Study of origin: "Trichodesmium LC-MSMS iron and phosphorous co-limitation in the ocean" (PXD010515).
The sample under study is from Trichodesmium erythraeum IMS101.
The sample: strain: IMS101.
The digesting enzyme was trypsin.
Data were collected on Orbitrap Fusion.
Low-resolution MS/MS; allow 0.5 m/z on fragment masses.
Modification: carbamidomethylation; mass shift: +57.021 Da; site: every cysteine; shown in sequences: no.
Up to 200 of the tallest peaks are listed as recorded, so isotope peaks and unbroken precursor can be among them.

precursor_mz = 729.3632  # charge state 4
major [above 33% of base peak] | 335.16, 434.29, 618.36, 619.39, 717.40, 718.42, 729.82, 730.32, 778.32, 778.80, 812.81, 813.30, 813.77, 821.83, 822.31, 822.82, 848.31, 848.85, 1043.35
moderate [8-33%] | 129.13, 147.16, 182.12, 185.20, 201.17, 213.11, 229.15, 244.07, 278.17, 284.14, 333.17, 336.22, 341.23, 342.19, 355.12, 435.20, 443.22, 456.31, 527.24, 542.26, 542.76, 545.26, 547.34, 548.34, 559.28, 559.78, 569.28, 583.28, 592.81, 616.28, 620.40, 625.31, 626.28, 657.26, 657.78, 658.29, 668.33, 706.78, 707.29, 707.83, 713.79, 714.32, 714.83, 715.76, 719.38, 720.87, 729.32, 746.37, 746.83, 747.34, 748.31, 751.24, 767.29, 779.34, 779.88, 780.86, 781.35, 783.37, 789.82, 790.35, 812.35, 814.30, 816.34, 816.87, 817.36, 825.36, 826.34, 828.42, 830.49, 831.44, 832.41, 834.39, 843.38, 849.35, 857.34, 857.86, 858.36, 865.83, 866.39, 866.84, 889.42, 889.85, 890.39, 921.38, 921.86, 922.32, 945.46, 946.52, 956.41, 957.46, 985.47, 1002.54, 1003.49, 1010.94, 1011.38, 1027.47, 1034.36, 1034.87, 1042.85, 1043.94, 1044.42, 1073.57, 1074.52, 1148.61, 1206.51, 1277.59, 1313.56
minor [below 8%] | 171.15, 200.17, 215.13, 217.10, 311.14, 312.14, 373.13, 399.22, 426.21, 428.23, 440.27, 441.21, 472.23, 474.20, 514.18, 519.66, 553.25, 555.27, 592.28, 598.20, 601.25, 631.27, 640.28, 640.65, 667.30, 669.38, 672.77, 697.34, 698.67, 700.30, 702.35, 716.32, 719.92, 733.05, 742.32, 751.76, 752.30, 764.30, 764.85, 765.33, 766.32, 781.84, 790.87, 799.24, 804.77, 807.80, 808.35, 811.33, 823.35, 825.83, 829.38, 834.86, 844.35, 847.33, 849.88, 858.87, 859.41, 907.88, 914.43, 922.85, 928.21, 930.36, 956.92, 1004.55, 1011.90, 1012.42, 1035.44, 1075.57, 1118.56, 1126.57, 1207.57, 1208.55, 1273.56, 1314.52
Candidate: LVEM[Oxidation]HADSREEIESAQAGDIVAIVGMK
Estimated confidence: 0.99
Formula: C122H204N34O44S2
Mass error: +0.9 ppm
Share of listed intensity explained: 29%
Cleavages seen: 19 of 26
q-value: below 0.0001
Species: Trichodesmium erythraeum
Fragment matches: y(1)-H2O (129.13), y(1) (147.16), a(2) (185.20), b(2) (213.11), y(2) (278.17), y(3) (335.16), y(4) (434.29), y(4) 13C (435.20), y(5) (547.34), y(5) 13C (548.34), b(10)^2+ (592.81), y(6) (618.36), y(6) 13C (619.39), b(11)^2+ or b(18)^3+ (657.26), b(6) (697.34), b(12)^2+ (713.79), y(7) (717.40), y(7) 13C (718.42), b(13)^2+ (778.32), b(7) (812.35), b(14)^2+ (822.31), y(8) (830.49), y(9) (945.46), b(17)^2+ (956.92), y(10) (1002.54), y(10) 13C (1003.49), b(19)^2+ (1043.35), y(11) (1073.57), y(11) 13C (1074.52), b(11) (1313.56), b(11) 13C (1314.52)